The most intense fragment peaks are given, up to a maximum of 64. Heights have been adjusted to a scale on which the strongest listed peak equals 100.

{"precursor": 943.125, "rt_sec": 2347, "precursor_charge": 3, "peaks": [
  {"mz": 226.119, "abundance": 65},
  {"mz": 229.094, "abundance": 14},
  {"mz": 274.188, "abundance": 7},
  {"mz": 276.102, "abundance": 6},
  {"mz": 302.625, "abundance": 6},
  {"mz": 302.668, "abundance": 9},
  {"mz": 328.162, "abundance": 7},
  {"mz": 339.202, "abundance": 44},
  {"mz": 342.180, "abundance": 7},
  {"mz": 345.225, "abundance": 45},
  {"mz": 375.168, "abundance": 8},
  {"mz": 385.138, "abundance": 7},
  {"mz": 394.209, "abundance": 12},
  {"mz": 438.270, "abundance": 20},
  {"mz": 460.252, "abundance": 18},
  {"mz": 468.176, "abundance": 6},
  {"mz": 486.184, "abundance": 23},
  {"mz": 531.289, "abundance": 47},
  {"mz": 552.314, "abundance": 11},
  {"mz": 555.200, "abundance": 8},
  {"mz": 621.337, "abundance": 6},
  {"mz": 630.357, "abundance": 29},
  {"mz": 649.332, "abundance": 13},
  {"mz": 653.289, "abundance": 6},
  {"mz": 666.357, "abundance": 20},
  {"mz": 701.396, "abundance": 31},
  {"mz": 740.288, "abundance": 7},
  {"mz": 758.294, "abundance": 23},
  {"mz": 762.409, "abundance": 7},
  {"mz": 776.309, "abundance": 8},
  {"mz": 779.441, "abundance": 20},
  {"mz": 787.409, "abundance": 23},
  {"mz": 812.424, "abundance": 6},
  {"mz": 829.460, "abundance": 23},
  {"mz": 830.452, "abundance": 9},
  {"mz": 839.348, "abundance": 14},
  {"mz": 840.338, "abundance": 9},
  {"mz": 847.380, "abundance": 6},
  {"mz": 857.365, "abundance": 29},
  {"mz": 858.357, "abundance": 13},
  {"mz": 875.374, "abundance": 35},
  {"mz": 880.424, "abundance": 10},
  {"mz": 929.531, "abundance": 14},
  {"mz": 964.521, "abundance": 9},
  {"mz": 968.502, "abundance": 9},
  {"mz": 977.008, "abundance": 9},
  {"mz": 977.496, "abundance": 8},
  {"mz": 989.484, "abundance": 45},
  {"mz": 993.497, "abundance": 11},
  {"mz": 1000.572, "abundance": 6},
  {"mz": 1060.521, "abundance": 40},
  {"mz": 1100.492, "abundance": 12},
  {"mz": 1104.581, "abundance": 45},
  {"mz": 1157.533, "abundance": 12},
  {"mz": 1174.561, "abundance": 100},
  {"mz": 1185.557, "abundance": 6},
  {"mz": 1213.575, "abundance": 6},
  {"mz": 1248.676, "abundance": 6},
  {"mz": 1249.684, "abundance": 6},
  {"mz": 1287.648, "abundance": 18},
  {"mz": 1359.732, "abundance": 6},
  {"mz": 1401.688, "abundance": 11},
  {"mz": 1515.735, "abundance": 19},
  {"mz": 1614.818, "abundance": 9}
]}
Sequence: EGTDTSQGVPQIVNNINAC(+57.02)QAVADAVR
Posterior probability: 99%
Chemical formula: C115H191N37O44S | Calculated monoisotopic mass: 2826.3566 Da | Matched intensity: 72% | Taxon: Echinococcus multilocularis | Precursor neutral mass: 2826.353 Da | Residues the ladder does not order: E1-G8, P10-Q11, V26-R27
Ions assigned: {"y2": 274.188, "y3": 345.225, "y4": 460.252, "y5": 531.289, "y6": 630.357, "y7": 701.396, "y8": 829.460, "y9": 989.484, "y10": 1060.521, "y11": 1174.561, "y12": 1287.648, "y13": 1401.688, "y14": 1515.735, "y18^2": 977.008, "b8": 776.309, "b9": 875.374, "b11": 1100.492, "b12": 1213.575, "y8-17": 812.424, "y11-17": 1157.533, "b4-18": 385.138, "b5-18": 486.184, "b8-18": 758.294, "b9-18": 857.365, "b9-17": 858.357, "a9": 847.380, "internal PQ": 226.119, "internal NN": 229.094, "internal VNN": 328.162, "internal PQI": 339.202, "internal NNI": 342.180, "internal VPQI": 438.270, "internal PQIVN": 552.314, "internal PQIVNN": 666.357}

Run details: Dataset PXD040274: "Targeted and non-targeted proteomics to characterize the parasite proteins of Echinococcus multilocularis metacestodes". The sample under study is from Echinococcus multilocularis. Conditions of this sample: material: metacestode vesicle tissue; method: nanoLC C18, Q Exactive, data-dependent label-free. Proteolysis: trypsin. Tandem mass spectra were obtained by HCD.